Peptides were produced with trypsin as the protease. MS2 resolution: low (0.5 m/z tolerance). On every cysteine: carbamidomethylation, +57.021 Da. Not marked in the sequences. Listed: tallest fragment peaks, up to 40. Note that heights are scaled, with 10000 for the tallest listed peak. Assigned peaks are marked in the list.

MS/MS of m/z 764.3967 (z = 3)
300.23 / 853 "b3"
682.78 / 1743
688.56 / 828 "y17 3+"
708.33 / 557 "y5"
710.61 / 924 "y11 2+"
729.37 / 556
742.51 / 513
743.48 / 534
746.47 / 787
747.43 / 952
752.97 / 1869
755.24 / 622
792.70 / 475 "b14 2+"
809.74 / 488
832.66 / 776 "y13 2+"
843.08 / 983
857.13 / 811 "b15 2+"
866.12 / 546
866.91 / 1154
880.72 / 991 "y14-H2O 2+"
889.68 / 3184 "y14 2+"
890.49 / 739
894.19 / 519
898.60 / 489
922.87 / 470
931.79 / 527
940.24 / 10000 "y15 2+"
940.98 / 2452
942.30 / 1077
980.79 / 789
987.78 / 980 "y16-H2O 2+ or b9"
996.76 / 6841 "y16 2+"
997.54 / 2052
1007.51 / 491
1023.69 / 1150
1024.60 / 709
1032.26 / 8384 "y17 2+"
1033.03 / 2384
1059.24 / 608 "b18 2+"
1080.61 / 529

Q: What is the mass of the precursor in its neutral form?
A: With 1.00728 as the proton mass, (m/z − 1.00728) × 3 = 2290.168 Da.

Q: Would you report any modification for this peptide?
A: No.

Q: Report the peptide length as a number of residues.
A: 19 residues long.

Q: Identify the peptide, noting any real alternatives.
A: DLALTNMIDVLQKQEEFQR, very strong, 99%

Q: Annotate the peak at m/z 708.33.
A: The signal at m/z 708.33 is annotated y5: the last 5 residues (EEFQR), charge 1+.

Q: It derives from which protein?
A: E3 ubiquitin-protein ligase LRSAM1 (A0A8W8LG22), residues 493 to 511 (not unique: other genes encoding it, 4).

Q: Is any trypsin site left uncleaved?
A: 1: after K13.